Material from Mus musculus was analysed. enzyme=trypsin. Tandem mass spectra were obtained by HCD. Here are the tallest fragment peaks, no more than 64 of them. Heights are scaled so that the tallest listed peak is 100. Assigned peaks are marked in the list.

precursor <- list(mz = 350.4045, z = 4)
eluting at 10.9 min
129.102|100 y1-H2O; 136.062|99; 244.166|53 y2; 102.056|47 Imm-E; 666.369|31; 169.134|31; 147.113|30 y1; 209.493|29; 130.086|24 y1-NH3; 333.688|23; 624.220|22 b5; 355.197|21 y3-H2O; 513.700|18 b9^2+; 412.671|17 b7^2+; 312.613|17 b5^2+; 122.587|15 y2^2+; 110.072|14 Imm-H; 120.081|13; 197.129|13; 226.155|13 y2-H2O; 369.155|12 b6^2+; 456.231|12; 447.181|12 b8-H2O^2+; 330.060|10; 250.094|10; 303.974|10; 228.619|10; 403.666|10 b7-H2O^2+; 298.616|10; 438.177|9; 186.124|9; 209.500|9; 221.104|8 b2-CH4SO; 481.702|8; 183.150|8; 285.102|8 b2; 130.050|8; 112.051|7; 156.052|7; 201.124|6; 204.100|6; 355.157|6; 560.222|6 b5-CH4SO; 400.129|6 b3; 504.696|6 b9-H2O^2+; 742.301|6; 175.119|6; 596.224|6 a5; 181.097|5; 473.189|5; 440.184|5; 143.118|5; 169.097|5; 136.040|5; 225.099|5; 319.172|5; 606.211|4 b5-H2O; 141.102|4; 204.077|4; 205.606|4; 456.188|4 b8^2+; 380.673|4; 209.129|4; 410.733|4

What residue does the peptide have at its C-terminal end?
K = lysine.

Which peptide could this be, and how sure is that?
M[Oxidation]HDSHLSSDEPK
Match probability: 0.99

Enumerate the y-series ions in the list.
y1 and y2.

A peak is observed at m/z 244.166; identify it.
At m/z 244.166: y2, corresponding to the last 2 residues (PK), charge 1+.